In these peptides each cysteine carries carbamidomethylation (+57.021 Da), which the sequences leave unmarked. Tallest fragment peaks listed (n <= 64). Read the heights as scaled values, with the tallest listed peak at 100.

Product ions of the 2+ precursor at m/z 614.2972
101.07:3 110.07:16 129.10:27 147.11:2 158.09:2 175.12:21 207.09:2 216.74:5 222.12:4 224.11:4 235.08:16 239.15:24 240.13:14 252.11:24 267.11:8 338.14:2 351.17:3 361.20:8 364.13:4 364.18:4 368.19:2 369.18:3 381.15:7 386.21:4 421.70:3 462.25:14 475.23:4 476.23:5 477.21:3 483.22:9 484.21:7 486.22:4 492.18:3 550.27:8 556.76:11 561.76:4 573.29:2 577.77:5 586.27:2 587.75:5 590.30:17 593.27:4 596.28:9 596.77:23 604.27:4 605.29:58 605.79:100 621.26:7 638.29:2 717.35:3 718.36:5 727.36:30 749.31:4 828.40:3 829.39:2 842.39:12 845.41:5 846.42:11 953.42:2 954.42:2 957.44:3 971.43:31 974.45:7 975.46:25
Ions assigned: 175.12 y1 +R | 361.20 y2 +W | 462.25 y3 +T | 590.30 y4 +Q | 727.36 y5 +H | 842.39 y6 +D | 421.70 y6^2 | 971.43 y7 +E | 486.22 y7^2 | 550.27 y8^2 +K | 386.21 b3 +QKE | 638.29 b5 +DH | 158.09 y1-NH3 | 953.42 y7-H2O | 477.21 y7-H2O^2 | 239.15 b2-H2O | 240.13 b2-NH3 | 368.19 b3-H2O | 369.18 b3-NH3 | 483.22 b4-H2O | 484.21 b4-NH3 | 621.26 b5-NH3 | 749.31 b6-NH3 | 101.07 a1 | 605.29 parent-H2O^2 | 605.79 parent-NH3^2 | 381.15 DHQ internal | 110.07 imm(H) | 954.42 y7-H2O 13C
Proposed sequence: QKEDHQTWR
Estimated confidence: firm
PTMs: none
Explained intensity: 63%
Bond coverage: 8 of 8
Protein's organism: Homo sapiens

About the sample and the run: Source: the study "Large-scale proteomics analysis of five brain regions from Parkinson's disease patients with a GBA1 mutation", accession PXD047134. Source species: Homo sapiens. The digesting enzyme was trypsin. MS/MS on Q Exactive HF, fragmentation by HCD.